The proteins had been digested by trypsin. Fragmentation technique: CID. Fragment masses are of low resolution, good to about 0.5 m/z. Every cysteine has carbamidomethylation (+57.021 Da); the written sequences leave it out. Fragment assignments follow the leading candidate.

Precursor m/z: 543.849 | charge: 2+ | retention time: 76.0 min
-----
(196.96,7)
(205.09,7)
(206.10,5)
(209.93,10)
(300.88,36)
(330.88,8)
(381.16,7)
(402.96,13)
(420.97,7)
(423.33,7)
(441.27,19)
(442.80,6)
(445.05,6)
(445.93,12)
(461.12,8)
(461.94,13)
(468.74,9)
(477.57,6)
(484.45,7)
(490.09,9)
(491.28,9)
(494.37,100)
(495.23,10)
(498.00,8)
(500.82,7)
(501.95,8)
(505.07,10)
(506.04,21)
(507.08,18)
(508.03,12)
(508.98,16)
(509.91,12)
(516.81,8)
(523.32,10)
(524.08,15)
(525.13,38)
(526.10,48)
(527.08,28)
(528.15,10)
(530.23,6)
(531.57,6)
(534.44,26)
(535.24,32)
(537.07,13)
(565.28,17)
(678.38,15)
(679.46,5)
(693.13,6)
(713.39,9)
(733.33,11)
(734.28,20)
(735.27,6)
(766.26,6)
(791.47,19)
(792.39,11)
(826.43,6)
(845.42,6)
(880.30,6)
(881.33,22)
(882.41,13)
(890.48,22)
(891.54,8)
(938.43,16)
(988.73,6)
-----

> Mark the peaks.
565.28 [y5], 678.38 [y6 +L], 791.47 [y7 +L], 890.48 [y8 +V], 445.93 [y8²⁺], 494.37 [y9²⁺ +P], 196.96 [b2 +VP], 381.16 [a4], 535.24 [p-H2O²⁺], 679.46 [y6 13C], 792.39 [y7 13C], 891.54 [y8 13C]

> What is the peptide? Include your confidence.
VPVLLSFLAK
Reliability: near certain